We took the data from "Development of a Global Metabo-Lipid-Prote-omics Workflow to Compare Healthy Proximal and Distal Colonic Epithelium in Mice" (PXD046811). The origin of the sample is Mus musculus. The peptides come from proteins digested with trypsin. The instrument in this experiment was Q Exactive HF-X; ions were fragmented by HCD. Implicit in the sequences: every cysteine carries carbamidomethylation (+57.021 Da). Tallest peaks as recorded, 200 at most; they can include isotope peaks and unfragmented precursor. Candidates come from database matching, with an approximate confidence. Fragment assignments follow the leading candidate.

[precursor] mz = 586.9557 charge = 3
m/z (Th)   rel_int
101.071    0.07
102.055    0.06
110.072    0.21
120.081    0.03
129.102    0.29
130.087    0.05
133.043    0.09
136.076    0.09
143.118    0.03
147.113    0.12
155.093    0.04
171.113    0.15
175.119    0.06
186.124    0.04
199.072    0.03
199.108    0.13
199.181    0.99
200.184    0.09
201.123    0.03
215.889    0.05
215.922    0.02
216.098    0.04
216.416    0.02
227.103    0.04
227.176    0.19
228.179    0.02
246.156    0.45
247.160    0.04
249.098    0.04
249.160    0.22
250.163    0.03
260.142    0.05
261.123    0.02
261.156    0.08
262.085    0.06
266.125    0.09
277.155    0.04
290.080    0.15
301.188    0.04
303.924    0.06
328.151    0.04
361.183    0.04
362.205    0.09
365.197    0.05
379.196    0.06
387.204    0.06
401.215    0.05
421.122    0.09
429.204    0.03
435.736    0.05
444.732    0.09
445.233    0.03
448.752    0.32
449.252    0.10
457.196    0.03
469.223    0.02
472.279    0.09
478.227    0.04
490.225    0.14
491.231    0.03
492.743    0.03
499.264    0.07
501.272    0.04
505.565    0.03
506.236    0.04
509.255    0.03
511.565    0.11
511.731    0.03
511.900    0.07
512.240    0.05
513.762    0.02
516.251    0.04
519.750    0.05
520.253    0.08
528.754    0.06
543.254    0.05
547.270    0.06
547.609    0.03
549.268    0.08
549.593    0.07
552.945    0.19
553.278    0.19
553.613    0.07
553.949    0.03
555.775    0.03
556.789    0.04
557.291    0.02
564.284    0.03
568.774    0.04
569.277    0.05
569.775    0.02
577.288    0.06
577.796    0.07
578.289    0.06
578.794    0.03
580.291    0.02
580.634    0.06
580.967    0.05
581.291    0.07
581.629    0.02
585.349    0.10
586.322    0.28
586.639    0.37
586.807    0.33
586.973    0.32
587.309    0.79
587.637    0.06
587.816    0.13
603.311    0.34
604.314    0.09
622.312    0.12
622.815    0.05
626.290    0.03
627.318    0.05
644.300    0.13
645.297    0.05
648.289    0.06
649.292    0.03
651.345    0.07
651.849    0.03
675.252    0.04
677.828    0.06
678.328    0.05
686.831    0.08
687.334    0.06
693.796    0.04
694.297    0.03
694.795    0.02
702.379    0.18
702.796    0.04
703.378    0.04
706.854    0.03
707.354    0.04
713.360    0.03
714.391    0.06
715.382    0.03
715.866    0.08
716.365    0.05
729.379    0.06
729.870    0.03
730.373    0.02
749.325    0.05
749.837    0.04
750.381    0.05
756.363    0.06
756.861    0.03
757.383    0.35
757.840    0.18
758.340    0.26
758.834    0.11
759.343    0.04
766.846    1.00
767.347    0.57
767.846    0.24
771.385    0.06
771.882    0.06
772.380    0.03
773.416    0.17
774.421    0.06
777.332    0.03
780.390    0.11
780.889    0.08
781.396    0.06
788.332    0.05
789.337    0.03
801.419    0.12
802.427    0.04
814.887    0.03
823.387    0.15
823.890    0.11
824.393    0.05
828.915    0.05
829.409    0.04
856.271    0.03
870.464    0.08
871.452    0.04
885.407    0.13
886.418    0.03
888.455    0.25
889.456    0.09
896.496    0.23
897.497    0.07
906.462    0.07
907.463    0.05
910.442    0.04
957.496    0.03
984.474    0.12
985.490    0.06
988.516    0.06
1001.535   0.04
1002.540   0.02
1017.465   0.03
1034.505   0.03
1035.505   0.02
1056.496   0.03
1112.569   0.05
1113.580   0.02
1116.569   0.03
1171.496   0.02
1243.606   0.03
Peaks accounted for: 101.071 immonium Q, 102.055 immonium E, 110.072 immonium H, 129.102 y1-H2O+, 130.087 y1-NH3+, 133.043 immonium C(cam), 147.113 y1+, 199.181 a2+, 200.184 a2+ isotope, 216.098 int TN, 227.176 b2+, 228.179 b2+ isotope, 260.142 int MK, 261.156 y2+, 262.085 int CE-CO, 266.125 int QH, 290.080 int CE, 362.205 y3+, 387.204 b3+, 421.122 int CEM, 492.743 y8++, 499.264 y4+, 511.565 y12+++, 511.900 y12+++ isotope, 516.251 b4+, 556.789 y9++, 557.291 y9++ isotope, 622.312 y10++, 622.815 y10++ isotope, 627.318 y5+, 677.828 y11-H2O++, 678.328 y11-H2O++ isotope, 686.831 y11++, 687.334 y11++ isotope, 756.363 y6+, 757.840 y12-H2O++, 758.340 y12-NH3++, 766.846 y12++, 767.347 y12++ isotope, 767.846 y12++ 2nd isotope, 823.387 y13++, 823.890 y13++ isotope, 824.393 y13++ 2nd isotope, 885.407 y7+, 886.418 y7+ isotope, 984.474 y8+, 985.490 b8-H2O+, 1112.569 y9+, 1113.580 y9+ isotope, 1243.606 y10+
Putative peptide: LICEMKVEEQHTNK
Est. probability: 0.99
PTMs: only the fixed ones
Molecular formula: C73H123N21O25S2
Error: +0.7 ppm
Matched intensity: 37%
Cleavages seen: 13 of 13
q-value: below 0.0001
Protein: Acyl-coenzyme A thioesterase 13 (Acot13, Q9CQR4)